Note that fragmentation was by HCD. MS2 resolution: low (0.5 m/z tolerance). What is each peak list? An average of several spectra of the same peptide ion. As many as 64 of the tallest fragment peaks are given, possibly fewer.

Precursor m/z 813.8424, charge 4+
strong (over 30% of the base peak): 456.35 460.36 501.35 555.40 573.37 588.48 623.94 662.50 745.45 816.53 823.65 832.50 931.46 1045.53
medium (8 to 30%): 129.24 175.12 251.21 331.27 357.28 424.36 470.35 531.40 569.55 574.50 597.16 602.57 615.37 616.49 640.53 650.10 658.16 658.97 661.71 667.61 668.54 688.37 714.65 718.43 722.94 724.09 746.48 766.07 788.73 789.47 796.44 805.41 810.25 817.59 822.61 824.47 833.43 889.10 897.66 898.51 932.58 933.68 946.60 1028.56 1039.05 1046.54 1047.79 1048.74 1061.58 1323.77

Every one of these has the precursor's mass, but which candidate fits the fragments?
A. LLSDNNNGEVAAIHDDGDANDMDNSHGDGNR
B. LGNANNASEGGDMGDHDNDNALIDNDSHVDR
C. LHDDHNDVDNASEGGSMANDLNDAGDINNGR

Final answer: C, LHDDHNDVDNASEGGSMANDLNDAGDINNGR.

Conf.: 99%
Peaks accounted for: [(175.12, "y1"), (460.36, "y4"), (573.37, "y5"), (688.37, "y6"), (745.45, "y7"), (816.53, "y8"), (931.46, "y9"), (1045.53, "y10"), (251.21, "b2"), (424.36, "b7^2"), (946.60, "b8"), (1061.58, "b9"), (531.40, "b9^2"), (588.48, "b10^2"), (623.94, "b11^2"), (667.61, "b12^2"), (832.50, "b16^2"), (933.68, "b18^2"), (1028.56, "y10-NH3"), (823.65, "b16-H2O^2"), (889.10, "b17-H2O^2"), (555.40, "y5-H2O or b16^3"), (574.50, "y5 13C"), (746.48, "y7 13C"), (817.59, "y8 13C"), (932.58, "y9 13C"), (1046.54, "y10 13C")]